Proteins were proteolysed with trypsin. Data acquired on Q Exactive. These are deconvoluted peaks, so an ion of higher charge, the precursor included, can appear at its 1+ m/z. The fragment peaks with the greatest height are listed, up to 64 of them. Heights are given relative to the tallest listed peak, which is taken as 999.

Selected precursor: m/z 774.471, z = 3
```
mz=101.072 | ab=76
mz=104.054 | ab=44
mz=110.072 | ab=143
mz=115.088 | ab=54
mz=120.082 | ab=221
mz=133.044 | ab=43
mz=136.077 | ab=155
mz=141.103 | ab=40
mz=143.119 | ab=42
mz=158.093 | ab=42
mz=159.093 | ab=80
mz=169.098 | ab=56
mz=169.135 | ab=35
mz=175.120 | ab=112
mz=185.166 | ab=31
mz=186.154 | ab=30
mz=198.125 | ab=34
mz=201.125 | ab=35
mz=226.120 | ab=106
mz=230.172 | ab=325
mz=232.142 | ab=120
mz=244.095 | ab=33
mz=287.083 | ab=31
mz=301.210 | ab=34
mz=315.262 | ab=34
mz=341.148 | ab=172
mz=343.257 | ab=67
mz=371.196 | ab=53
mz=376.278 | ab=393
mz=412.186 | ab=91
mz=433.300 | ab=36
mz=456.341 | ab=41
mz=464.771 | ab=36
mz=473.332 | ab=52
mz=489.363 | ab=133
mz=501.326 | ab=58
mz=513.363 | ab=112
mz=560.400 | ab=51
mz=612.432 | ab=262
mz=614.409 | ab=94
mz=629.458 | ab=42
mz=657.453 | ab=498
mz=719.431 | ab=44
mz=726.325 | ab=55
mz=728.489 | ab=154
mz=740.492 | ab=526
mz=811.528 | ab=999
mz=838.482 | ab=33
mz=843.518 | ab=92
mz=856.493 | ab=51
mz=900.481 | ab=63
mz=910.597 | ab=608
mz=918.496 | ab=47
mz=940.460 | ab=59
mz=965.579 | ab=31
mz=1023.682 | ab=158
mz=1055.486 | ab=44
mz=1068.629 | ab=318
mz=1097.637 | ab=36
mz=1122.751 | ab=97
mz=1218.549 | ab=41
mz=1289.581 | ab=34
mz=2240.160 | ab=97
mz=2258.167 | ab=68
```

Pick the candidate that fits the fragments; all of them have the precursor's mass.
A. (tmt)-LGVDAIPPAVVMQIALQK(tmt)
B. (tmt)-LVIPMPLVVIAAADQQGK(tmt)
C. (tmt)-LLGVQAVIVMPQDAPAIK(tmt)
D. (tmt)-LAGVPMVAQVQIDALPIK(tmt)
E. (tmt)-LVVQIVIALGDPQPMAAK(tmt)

Candidate C.

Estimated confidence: high, 99%
Fragment ions: 101.072 imm(Q), 104.054 imm(M), 141.103 internal AP-CO, 169.098 internal AP, 198.125 internal PQ-CO, 226.120 internal PQ, 230.172 tag ion, 244.095 internal QD, 315.262 a1+, 341.148 internal PQD, 343.257 b1+, 376.278 y1+, 412.186 internal PQDA, 456.341 b2+, 489.363 y2+, 513.363 b3+, 560.400 y3+, 612.432 b4+, 657.453 y4+, 728.489 y5+, 740.492 b5+, 811.528 b6+, 843.518 y6+, 910.597 b7+, 1023.682 b8+, 1068.629 y8+, 1122.751 b9+